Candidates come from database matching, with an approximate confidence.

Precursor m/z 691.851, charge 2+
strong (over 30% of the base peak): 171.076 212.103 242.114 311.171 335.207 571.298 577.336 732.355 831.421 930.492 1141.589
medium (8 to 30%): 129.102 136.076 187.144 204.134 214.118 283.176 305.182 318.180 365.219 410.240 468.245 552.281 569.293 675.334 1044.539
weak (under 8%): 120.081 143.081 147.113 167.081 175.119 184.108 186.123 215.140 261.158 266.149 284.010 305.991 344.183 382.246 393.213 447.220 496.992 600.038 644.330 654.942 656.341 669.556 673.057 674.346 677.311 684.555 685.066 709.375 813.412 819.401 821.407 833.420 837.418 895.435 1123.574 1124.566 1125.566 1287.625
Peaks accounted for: y1-H2O (129.102) | imm Y (136.076) | a2 (143.081) | y1 (147.113) | b2 (171.076) | internal PN-CO (184.108) | y2-H2O (186.123) | y2 (204.134) | internal PN (212.103) | a3 (214.118) | b3 (242.114) | y3 (305.182) | internal PNV (311.171) | internal PNVV (410.240) | y4 (468.245) | b6 (552.281) | y5 (569.293) | y10^2 (571.298) | internal PNVVYT (674.346) | y6 (732.355) | y7-H2O (813.412) | y7 (831.421) | y8 (930.492) | y9 (1044.539) | y10-H2O (1123.574) | y10-NH3 (1124.566) | y10-NH3+i (1125.566) | y10 (1141.589)
Peptide matches: {"[Acetyl]-GAAPNVVYTYTGK": "99%"}
Mods: acetylation on the N-terminus | Calculated monoisotopic mass: 1381.6878 Da | Backbone bonds with an ion: 11 of 12 | Organism: Homo sapiens | Residues whose order the peaks leave open: G1-A2

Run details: Sample species: Homo sapiens. Peptides were generated by digestion with trypsin. Ion dissociation was performed by HCD.